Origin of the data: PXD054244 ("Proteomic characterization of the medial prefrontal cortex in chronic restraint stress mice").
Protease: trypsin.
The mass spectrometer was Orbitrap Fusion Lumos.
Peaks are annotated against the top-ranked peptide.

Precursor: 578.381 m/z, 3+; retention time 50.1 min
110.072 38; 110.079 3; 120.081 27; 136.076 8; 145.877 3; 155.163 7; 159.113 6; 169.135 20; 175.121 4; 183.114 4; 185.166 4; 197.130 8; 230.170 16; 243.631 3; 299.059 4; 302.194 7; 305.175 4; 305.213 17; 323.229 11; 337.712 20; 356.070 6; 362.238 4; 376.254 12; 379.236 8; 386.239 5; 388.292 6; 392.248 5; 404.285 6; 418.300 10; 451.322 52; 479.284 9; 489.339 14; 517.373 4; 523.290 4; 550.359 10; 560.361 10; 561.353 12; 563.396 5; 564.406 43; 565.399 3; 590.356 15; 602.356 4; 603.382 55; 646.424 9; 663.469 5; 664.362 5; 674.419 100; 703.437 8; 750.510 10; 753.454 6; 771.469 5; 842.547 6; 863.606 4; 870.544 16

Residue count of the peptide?
Peptide length = 11 residues.

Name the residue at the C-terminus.
K = lysine.

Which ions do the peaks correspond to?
{"451.32": "y1 +K(+304.21)", "564.41": "y2 +L", "663.47": "y3 +V", "750.51": "y4 +S", "376.25": "b1 +(+304.21)-A", "489.34": "b2 +L", "603.38": "b3 +N", "674.42": "b4 +A", "771.47": "b5 +P", "870.54": "b6 +V", "753.45": "b5-H2O", "646.42": "a4", "842.55": "a6", "169.14": "internal PV-CO", "197.13": "internal PV"}

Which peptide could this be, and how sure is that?
(+304.21)-ALNAPVLSVLK(+304.21)
Conf.: almost certain

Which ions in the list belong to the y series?
y1, y2, y3 and y4.

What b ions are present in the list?
b1, b2, b3, b4, b5 and b6.

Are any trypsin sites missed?
None present.